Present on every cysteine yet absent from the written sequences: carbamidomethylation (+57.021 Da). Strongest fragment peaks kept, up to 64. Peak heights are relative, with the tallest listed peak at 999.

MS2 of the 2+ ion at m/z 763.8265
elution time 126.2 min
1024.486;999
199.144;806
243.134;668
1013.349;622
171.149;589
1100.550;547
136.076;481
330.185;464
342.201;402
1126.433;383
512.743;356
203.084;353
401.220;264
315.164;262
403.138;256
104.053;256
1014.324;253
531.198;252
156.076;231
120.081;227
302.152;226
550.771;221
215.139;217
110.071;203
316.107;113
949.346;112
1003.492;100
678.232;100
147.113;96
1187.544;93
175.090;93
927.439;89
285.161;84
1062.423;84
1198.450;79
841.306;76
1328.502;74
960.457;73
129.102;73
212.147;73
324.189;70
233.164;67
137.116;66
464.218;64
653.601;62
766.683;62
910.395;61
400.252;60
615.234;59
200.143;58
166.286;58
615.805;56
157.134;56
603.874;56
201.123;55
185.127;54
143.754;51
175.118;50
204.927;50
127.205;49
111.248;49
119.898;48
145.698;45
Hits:
  VVMALGDYM[Oxidation]GASCH (99%)
Monoisotopic mass: 1525.6364 Da; Precursor error: +1.4 ppm; Matched intensity: 49%
Peaks accounted for: 104.053 [immonium M] | 110.071 [immonium H] | 136.076 [immonium Y] | 156.076 [y1] | 157.134 [int(AL-CO)] | 171.149 [a2] | 175.090 [int(MA-CO)] | 185.127 [int(AL)] | 199.144 [b2] | 203.084 [int(MA)] | 302.152 [int(VMA)] | 316.107 [y2] | 330.185 [b3] | 401.220 [b4] | 403.138 [y3] | 531.198 [y5] | 678.232 [y6] | 841.306 [y7] | 949.346 [y9-CH4SO] | 1013.349 [y9] | 1126.433 [y10] | 1328.502 [y12]

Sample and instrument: Source species: Homo sapiens. Recorded for this sample: material: formalin-fixed paraffin-embedded tumor tissue; clinical group: diffuse large B-cell lymphoma; mixed: patient tumor and super-SILAC cell line standard; extract: tryptic peptides, strong anion exchange fractionation. MS/MS fragmentation: HCD.